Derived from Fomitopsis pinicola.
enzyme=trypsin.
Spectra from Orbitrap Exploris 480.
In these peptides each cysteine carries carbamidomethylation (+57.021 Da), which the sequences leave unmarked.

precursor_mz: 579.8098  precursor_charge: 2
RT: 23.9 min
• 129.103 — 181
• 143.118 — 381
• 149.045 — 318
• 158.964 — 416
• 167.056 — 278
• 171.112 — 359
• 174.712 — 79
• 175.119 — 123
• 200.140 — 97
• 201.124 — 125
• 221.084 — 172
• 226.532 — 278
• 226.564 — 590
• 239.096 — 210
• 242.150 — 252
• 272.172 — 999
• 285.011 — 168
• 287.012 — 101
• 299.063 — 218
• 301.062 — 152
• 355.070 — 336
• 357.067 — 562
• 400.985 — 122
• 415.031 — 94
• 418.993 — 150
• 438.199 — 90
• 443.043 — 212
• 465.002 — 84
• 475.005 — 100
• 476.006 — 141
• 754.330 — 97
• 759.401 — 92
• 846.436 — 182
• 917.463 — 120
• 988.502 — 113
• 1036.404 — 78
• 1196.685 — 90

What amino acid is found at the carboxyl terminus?
Arginine, R.

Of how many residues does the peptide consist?
12 residues in total.

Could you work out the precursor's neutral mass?
1157.605 Da, i.e. (m/z − 1.00728) × 2.

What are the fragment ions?
143.118,a2+
171.112,b2+
175.119,y1+
242.150,b3+
272.172,y2+
759.401,y7+
846.436,y8+
917.463,y9+
988.502,y10+

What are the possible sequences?
AVAASSTLADPR
Chance of being right: 99%